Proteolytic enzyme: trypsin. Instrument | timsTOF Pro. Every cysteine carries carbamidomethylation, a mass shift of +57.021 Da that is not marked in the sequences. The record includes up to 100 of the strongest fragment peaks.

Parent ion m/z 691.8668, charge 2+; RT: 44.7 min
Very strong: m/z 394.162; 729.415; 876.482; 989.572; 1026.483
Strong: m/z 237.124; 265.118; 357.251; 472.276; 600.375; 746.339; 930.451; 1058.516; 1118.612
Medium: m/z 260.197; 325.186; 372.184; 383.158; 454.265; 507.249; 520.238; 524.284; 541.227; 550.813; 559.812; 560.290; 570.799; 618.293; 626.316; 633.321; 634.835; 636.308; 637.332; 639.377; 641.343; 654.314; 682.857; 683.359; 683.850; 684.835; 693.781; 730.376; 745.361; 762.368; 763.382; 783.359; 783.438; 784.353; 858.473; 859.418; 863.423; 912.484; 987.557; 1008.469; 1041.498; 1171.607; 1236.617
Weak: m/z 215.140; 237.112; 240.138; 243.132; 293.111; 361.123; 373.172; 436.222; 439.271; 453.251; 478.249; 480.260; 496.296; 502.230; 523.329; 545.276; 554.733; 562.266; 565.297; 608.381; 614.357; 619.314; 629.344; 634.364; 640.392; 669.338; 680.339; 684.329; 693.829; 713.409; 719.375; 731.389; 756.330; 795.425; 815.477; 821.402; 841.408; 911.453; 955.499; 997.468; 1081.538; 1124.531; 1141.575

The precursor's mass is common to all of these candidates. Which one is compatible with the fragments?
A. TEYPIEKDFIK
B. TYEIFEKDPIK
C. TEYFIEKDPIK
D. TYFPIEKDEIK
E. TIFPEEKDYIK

Final answer: B, TYEIFEKDPIK.

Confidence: 0.99
Fragment assignments:
876.482,y7
394.162,b3
989.572,y8
729.415,y6
1026.483,b8
357.251,y3
1118.612,y9
265.118,b2
600.375,y5
237.124,a2
472.276,y4
559.812,y9(2+)
683.359,prec-NH3(2+)
641.343,y10(2+)
507.249,b4
550.813,y9-H2O(2+)
682.857,prec-H2O(2+)
1236.617,b10
520.238,int. FEKD
1008.469,b8-H2O
636.308,b5-H2O
626.316,a5
654.314,b5
783.359,b6
858.473,y7-H2O
454.265,y4-H2O
260.197,y2
373.172,int. EKD
911.453,b7
562.266,b9(2+)